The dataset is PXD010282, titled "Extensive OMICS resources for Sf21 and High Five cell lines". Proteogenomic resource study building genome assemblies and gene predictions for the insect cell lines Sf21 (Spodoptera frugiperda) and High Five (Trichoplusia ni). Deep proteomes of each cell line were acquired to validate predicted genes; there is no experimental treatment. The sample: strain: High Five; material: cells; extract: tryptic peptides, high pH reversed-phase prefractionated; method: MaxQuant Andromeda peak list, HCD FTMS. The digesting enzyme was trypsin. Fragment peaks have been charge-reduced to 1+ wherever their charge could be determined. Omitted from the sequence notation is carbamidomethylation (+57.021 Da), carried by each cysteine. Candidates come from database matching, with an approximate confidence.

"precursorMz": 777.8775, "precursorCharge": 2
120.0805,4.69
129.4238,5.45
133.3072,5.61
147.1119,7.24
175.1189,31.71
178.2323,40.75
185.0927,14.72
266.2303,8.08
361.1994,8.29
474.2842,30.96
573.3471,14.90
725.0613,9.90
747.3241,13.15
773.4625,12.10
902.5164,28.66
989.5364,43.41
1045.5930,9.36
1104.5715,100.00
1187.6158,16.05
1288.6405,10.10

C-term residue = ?
Arginine (R)

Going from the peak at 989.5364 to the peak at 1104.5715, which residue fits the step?
The spacing of 115.0351 matches aspartate (D), whose residue mass is 115.0269.

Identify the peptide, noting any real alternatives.
1. TTTM[+15.9949]DSESLVLWR - high, 99%

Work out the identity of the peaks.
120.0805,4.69 ?
129.4238,5.45 ?
133.3072,5.61 ?
147.1119,7.24 ?
175.1189,31.71 y(1)
178.2323,40.75 ?
185.0927,14.72 b(2)-18
266.2303,8.08 ?
361.1994,8.29 y(2)
474.2842,30.96 y(3)
573.3471,14.90 y(4)
725.0613,9.90 ?
747.3241,13.15 ?
773.4625,12.10 y(6)
902.5164,28.66 y(7)
989.5364,43.41 y(8)
1045.5930,9.36 ?
1104.5715,100.00 y(9)
1187.6158,16.05 ?
1288.6405,10.10 ?

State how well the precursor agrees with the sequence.
Calculation gives m/z 777.8771, hence an error of +0.6 ppm.

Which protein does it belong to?
Vacuole membrane protein 1 (LOC113494234, A0A7E5VJ29, Trichoplusia ni), residues 101 to 113.

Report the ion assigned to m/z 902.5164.
m/z 902.5164 is labelled y(7), which refers to the last 7 residues (ESLVLWR), charge 1+.

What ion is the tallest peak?
Ion y(9) is the peak at m/z 1104.5715: the last 9 residues (DSESLVLWR), charge 1+.